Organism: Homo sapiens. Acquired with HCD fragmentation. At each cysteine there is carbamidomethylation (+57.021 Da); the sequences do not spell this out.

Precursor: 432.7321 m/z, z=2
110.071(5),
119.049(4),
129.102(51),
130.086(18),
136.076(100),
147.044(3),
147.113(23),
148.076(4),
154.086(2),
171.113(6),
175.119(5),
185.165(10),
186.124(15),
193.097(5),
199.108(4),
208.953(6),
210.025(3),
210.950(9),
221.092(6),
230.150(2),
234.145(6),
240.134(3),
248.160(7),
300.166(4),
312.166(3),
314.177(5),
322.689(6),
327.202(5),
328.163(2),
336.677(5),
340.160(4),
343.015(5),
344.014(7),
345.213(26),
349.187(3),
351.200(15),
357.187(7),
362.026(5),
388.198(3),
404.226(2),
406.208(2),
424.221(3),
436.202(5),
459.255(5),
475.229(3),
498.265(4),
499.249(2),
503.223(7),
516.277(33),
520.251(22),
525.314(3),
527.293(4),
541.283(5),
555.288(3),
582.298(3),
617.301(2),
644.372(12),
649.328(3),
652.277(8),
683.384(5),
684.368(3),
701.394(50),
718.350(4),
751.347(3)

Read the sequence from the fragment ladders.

A precursor at m/z 432.7321 with charge 2+ means a neutral mass of 863.450 Da.

y series from the C-terminal end, starting value H2O + H+ (19.018):
y1 147.113: +128.095 = K
y2 248.160: +101.047 = T
y3 345.213: +97.053 = P
y4 459.255: +114.042 = N
y5 516.277: +57.022 = G
y6 644.372: +128.095 = K
y7 701.394: +57.022 = G
The whole peptide (MH+) lies 163.06 above the last y ion, matching Y

Series: b; read from: N-terminus; start: a proton (1.007):
b2 221.092: +220.085 = a gap that may be G + Y (this step gives no order)
b3 349.187: +128.095 = K
b4 406.208: +57.021 = G
b5 520.251: +114.043 = N
b6 617.301: +97.050 = P
b7 718.350: +101.049 = T
From the last b ion up to MH+ less water: 128.10 = K

YGKGNPTK, calculated mass 863.450 Da, is the peptide that was matched.

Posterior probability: 0.99
Explained peaks: 129.102 -> y1-H2O; 130.086 -> y1-NH3; 136.076 -> Imm-Y; 147.113 -> y1; 171.113 -> internal PT-CO; 186.124 -> internal GK; 193.097 -> a2; 199.108 -> internal PT; 221.092 -> b2; 230.150 -> y2-H2O; 248.160 -> y2; 300.166 -> internal KGN; 314.177 -> y6-NH3++; 322.689 -> y6++; 327.202 -> y3-H2O; 345.213 -> y3; 349.187 -> b3; 351.200 -> y7++; 357.187 -> internal GKGN; 388.198 -> b4-H2O; 406.208 -> b4; 424.221 -> precursor-NH3++; 459.255 -> y4; 498.265 -> y5-H2O; 499.249 -> y5-NH3; 503.223 -> b5-NH3; 516.277 -> y5; 520.251 -> b5; 617.301 -> b6; 644.372 -> y6; 683.384 -> y7-H2O; 684.368 -> y7-NH3; 701.394 -> y7; 718.350 -> b7